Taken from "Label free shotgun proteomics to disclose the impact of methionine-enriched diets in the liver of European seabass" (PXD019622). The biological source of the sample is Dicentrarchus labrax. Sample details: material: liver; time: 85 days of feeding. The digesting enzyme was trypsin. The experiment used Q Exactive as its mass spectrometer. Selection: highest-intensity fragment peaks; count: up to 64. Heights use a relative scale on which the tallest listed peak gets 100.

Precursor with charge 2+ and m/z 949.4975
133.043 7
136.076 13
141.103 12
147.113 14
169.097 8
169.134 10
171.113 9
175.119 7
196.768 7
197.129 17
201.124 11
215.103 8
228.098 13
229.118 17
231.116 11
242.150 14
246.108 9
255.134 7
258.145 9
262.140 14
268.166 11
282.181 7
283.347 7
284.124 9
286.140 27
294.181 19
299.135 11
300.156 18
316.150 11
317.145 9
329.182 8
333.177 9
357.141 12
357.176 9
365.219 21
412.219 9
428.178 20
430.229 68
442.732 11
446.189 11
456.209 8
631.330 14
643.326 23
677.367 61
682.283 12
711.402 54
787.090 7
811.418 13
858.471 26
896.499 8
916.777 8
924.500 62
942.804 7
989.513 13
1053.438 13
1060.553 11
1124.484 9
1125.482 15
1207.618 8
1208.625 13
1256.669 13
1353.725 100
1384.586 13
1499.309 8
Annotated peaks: 147.113: y1 +K, 262.140: y2 +D, 333.177: y3 +A, 430.229: y4 +P, 711.402: y7 +PAL, 858.471: y8 +F, 989.513: y9 +M, 1060.553: y10 +A, 1256.669: y12 +PV, 1353.725: y13 +P, 677.367: y13^2, 229.118: b2 +VE, 316.150: b3 +S, 412.219: y4-H2O, 456.209: b5-H2O, 201.124: a2, 141.103: internal AP-CO, 169.097: internal AP, 169.134: internal PV-CO, 171.113: internal VA, 197.129: internal PV, 228.098: internal SSA-H2O, 246.108: internal SSA, 268.166: internal PVA, 282.181: internal PAL, 284.124: internal PAD, 294.181: internal PPV, 317.145: internal SSAA, 365.219: internal APPV, 643.326: internal PPVAMF
Shortlist:
- VESSAAPPVAMFPALPADK, fairly high
PTMs: none
Molecular formula: C86H136N20O26S
Explained intensity: 59%
Bond coverage: 12 of 18
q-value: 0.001
Precursor neutral mass: 1896.980 Da